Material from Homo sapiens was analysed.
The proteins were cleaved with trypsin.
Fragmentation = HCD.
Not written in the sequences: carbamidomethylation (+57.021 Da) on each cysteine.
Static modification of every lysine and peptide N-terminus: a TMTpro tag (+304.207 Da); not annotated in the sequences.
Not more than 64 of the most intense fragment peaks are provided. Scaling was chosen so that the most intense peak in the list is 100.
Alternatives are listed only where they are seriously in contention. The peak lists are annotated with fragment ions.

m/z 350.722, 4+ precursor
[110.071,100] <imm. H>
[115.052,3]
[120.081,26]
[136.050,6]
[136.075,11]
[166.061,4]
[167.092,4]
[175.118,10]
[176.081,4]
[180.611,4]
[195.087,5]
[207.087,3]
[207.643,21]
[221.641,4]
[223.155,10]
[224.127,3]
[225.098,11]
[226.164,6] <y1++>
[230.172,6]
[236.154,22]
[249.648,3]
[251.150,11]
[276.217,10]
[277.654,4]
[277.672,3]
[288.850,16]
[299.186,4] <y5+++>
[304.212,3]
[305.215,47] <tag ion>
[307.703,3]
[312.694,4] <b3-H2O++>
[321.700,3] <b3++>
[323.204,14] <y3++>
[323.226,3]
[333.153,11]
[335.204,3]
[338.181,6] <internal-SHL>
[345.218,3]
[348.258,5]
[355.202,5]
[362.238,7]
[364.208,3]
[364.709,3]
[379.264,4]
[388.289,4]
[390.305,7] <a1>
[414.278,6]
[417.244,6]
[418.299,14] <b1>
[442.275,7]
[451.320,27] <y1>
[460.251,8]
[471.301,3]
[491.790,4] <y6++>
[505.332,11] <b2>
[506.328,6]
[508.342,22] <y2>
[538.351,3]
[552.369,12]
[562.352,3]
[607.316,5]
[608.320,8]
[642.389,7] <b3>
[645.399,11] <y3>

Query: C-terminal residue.
K (lysine).

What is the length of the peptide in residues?
Residue count: 7.

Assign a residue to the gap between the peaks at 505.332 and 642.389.
That is a gap of 137.057, so it matches histidine (H) (residue mass 137.059).

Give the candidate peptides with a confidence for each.
LSHLHGK - 99%

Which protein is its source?
WD repeat-containing protein 43 (WDR43, Q15061), residues 565 to 571.

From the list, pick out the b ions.
b1, b2 and b3.

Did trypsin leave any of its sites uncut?
No missed cleavages.